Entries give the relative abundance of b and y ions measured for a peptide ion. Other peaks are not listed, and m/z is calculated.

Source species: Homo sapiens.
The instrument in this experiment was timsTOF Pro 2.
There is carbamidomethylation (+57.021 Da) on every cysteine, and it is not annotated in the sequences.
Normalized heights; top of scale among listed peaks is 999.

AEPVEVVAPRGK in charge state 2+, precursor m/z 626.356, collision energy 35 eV
• 298.140 189 <b3>
• 360.235 99 <y3>
• 397.208 111 <b4>
• 457.288 374 <y4>
• 526.251 144 <b5>
• 528.325 999 <y5>
• 625.319 134 <b6>
• 627.394 440 <y6>
• 724.388 136 <b7>
• 726.462 863 <y7>
• 795.425 99 <b8>
• 855.505 711 <y8>
• 954.573 322 <y9>
• 1051.626 298 <y10>
• 1180.668 93 <y11>

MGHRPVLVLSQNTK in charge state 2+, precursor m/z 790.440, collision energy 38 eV
• 248.160 355 <y2>
• 362.203 299 <y3>
• 482.229 369 <b4>
• 490.262 345 <y4>
• 577.294 261 <y5>
• 678.350 230 <b6>
• 690.378 202 <y6>
• 789.446 129 <y7>
• 791.435 999 <b7>
• 890.503 247 <b8>
• 902.531 122 <y8>
• 1003.587 421 <b9>
• 1090.619 366 <b10>
• 1098.652 205 <y10>
• 1218.678 157 <b11>
• 1332.720 292 <b12>

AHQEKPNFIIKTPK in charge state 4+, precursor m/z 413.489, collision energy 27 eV
• 244.166 956 <y2>
• 337.162 556 <b3>
• 345.213 999 <y3>
• 466.204 756 <b4>
• 476.735 834 <b8²⁺>
• 529.324 981 <y9²⁺>
• 586.392 764 <y5>
• 594.299 513 <b5>
• 699.476 764 <y6>

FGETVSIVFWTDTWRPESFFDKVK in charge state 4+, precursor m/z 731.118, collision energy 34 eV
• 334.140 359 <b3>
• 374.276 985 <y3>
• 392.224 63 <y6²⁺>
• 534.256 612 <b5>
• 548.787 542 <y9²⁺>
• 621.288 605 <b6>
• 719.878 232 <y11²⁺>
• 734.372 619 <b7>
• 827.915 999 <y13²⁺>
• 833.440 387 <b8>
• 878.439 661 <y14²⁺>
• 971.478 352 <y15²⁺>
• 980.509 535 <b9>
• 999.515 781 <y8>
• 1045.013 70 <y16²⁺>
• 1094.547 788 <y17²⁺>
• 1151.089 302 <y18²⁺>

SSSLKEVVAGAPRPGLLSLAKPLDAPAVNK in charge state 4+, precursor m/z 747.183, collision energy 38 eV
• 261.156 771 <y2>
• 462.761 740 <y9²⁺>
• 503.282 228 <b5>
• 526.809 477 <y10²⁺>
• 528.314 644 <y5>
• 599.351 380 <y6>
• 632.325 406 <b6>
• 641.859 563 <b13²⁺>
• 690.386 112 <b14²⁺>
• 714.378 269 <y7>
• 731.393 355 <b7>
• 775.438 107 <b16²⁺>
• 827.462 157 <y8>
• 830.462 411 <b8>
• 831.981 760 <b17²⁺>
• 852.506 340 <y17²⁺>
• 875.497 740 <b18²⁺>
• 901.499 380 <b9>
• 924.515 629 <y9>
• 932.039 730 <b19²⁺>
• 958.520 243 <b10>
• 967.557 999 <b20²⁺>
• 1014.602 416 <y20²⁺>
• 1029.557 249 <b11>
• 1031.605 619 <b21²⁺>

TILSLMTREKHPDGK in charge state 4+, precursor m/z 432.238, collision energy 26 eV
• 204.134 695 <y2>
• 319.161 608 <y3>
• 341.188 543 <y6²⁺>
• 416.214 619 <y4>
• 534.283 49 <y9²⁺>
• 553.273 413 <y5>
• 599.803 777 <y10²⁺>
• 656.346 559 <y11²⁺>
• 681.368 472 <y6>
• 699.862 999 <y12²⁺>
• 756.404 456 <y13²⁺>
• 810.410 695 <y7>
• 966.512 423 <y8>
• 1067.559 369 <y9>
• 1198.600 125 <y10>

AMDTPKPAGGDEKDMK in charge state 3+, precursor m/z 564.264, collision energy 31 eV
• 687.340 560 <y13²⁺>
• 707.319 999 <b14²⁺>
• 741.360 616 <b7>
• 744.854 934 <y14²⁺>
• 812.397 318 <b8>
• 879.388 700 <y8>
• 1047.478 747 <y10>

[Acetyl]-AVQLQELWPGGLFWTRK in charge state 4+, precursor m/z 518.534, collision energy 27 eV
• 582.325 487 <b5>
• 624.338 999 <y10²⁺>
• 680.880 863 <y11²⁺>
• 711.367 479 <b6>
• 1247.668 198 <y10>

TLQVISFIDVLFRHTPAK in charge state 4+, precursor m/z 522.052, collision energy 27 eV
• 315.203 202 <y3>
• 343.198 544 <b3>
• 642.382 335 <b6>
• 648.875 999 <y11²⁺>
• 765.925 734 <y13²⁺>
• 856.479 411 <y7>
• 1183.658 57 <y10>